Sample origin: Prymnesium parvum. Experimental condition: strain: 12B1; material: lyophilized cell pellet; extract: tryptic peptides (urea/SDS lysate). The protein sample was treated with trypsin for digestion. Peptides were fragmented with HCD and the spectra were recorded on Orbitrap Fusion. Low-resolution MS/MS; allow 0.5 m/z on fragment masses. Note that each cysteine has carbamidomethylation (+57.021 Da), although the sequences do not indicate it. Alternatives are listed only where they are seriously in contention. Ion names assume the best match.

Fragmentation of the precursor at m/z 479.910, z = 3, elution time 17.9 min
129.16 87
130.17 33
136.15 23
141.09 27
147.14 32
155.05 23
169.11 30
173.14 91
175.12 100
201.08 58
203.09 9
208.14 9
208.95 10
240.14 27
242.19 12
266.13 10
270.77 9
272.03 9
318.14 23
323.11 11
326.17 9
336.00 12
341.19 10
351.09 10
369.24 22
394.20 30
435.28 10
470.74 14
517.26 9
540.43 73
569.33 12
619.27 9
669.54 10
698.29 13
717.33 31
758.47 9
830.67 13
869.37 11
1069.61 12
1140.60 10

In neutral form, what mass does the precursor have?
Using (m/z − 1.00728) × 3, the mass is 1436.708 Da.

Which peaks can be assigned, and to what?
mz,ion
147.14,y1 +K
540.43,y5
270.77,y5²⁺
669.54,y6 +E
869.37,y8 +AE
435.28,y8²⁺
1069.61,y10 +AE
1140.60,y11 +A
619.27,y12²⁺ +P
201.08,b2 +AE
369.24,b4 +PA
569.33,b6 +AE
129.16,y1-H2O
173.14,a2
341.19,a4

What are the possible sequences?
1) AEPAAEAEEPPAKK: 99%

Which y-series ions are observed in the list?
y1, y5, y6, y8, y10, y11 and y12.

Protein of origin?
NAD(P)(+)--arginine ADP-ribosyltransferase (AB1Y20_013272, A0AB34IL50), residues 138 to 151.